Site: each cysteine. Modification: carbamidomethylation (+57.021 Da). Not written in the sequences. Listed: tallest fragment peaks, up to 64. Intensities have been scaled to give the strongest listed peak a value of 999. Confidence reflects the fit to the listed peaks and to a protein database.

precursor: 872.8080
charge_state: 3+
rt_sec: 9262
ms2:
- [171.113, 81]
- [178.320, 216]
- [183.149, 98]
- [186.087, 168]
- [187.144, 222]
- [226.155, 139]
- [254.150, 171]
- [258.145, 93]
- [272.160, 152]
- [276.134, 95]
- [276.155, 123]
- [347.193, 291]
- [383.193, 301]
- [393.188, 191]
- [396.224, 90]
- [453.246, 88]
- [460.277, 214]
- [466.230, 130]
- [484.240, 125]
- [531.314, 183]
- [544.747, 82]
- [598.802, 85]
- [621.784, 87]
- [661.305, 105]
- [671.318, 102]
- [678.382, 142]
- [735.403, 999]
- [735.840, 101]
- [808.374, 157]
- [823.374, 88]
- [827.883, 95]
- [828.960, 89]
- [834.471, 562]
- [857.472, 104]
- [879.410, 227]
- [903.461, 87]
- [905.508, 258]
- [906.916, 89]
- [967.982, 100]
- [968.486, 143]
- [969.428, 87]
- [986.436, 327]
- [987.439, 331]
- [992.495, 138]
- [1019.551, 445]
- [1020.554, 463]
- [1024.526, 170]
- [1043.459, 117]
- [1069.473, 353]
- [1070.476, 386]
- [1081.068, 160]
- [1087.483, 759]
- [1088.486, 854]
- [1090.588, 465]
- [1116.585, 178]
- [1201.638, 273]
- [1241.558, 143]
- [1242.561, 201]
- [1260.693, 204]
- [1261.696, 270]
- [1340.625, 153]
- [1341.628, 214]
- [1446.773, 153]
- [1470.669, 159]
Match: TLGLALLEGLSDKEALLAFGEHYR (highly likely)
Modified residues: none; Elemental formula: C119H190N30O36; Calculated monoisotopic mass: 2615.3959 Da; Error: +2.4 ppm; Share of listed intensity explained: 16%; Backbone bonds with an ion: 11 of 23; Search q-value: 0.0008; Measured neutral mass: 2615.402 Da
Fragment matches: 661.31 -> y5, 808.37 -> y6, 879.41 -> y7, 992.50 -> y8, 903.46 -> y16^2, 967.98 -> y17^2, 1024.53 -> y18^2, 1081.07 -> y19^2, 1116.59 -> y20^2, 1201.64 -> y22^2, 272.16 -> b3, 254.15 -> b3-H2O, 187.14 -> a2, 968.49 -> y17^2 13C
Probable second peptide in the scan: TPGHPEFGYTPGVETTTGPLGQGLANAVGFALAEK/4 at m/z 871.94, with 276.16 -> y2, 347.19 -> y3, 393.19 -> b4, 460.28 -> y4, 531.31 -> y5, 678.38 -> y6, 735.40 -> y7, 823.37 -> b8, 834.47 -> y8, 905.51 -> y9, 986.44 -> b9, 1019.55 -> y10, 1087.48 -> b10, 1090.59 -> y11, 1241.56 -> b12, 1260.69 -> y13, 1340.63 -> b13

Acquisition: The sample: organism: Homo sapiens; method: Orbitrap Fusion Lumos, trypsin digest, EThcD. The sample was digested using trypsin. Fragmentation mode: HCD.